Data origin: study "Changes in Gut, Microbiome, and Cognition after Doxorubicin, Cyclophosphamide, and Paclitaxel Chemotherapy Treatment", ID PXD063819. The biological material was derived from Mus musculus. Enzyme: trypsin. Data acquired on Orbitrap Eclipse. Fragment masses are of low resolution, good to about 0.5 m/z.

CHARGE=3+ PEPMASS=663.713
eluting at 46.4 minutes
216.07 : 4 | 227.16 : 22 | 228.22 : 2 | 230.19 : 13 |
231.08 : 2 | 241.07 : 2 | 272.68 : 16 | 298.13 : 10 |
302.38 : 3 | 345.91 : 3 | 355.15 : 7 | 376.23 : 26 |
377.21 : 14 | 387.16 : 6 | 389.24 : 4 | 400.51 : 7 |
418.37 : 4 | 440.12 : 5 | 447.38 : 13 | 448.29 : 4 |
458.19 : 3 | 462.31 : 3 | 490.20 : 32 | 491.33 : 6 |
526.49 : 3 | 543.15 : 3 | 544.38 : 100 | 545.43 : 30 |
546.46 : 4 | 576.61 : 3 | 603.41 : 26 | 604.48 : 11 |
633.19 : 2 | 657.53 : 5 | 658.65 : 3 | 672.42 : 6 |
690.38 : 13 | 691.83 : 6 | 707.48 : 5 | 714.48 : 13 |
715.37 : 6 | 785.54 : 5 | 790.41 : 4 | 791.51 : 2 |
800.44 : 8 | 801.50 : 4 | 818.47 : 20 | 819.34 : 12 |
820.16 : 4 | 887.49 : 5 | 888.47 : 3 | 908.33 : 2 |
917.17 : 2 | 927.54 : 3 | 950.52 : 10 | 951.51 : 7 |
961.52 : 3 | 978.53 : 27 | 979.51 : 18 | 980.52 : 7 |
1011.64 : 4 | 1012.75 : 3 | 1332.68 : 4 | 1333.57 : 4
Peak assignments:
  376.23 y1
  447.38 y2
  544.38 y3
  272.68 y3++
  657.53 y4
  714.48 y5
  785.54 y6
  1011.64 y8
  490.20 b2
  603.41 b3
  690.38 b4
  818.47 b5
  978.53 b6
  1332.68 b10
  672.42 b4-H2O
  800.44 b5-H2O
  961.52 b6-NH3
  462.31 a2
  950.52 a6
  448.29 y2 isotope
  491.33 b2 isotope
  545.43 y3 isotope
  604.48 b3 isotope
  658.65 y4 isotope
  715.37 y5 isotope
  819.34 b5 isotope
  979.51 b6 isotope
  1333.57 b10 isotope
Candidates:
1. [TMT6plex]-FILSQC[Carbamidomethyl]PEAGLPAK[TMT6plex] - 0.99
Modifications: a TMT 6/10/11-plex tag on the N-terminus, carbamidomethylation on C6 and a TMT 6/10/11-plex tag on K14 | Share of listed intensity explained: 70% | Cleavages seen: 11 of 13 | Protein: Epidermal growth factor receptor kinase substrate 8-like protein 3 (Eps8l3, Q91WL0) | Taxon: Mus musculus | Observed mass: 1988.117 Da